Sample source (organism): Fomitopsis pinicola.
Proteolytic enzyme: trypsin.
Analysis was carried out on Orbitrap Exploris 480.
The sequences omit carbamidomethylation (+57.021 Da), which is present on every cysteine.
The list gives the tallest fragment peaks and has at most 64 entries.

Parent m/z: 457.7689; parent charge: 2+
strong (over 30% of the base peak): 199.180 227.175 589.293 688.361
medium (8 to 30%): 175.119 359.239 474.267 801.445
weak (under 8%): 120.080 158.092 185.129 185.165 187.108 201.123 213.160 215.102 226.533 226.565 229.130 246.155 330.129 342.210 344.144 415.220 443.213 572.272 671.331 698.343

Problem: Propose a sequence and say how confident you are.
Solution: LLVDDIAR
Conf.: confident, 99%

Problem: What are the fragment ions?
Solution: {"158.09": "y1-NH3", "175.12": "y1", "185.13": "internal IA", "185.17": "internal LV-CO", "187.11": "internal VD-CO", "199.18": "a2", "213.16": "internal LV", "215.10": "internal VD", "227.18": "b2", "229.13": "y2-NH3", "246.16": "y2", "330.13": "internal VDD", "342.21": "y3-NH3", "344.14": "internal DDI", "359.24": "y3", "443.21": "internal LVDD", "474.27": "y4", "572.27": "y5-NH3", "589.29": "y5", "671.33": "y6-NH3", "688.36": "y6", "801.45": "y7"}

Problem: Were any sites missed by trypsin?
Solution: It has none.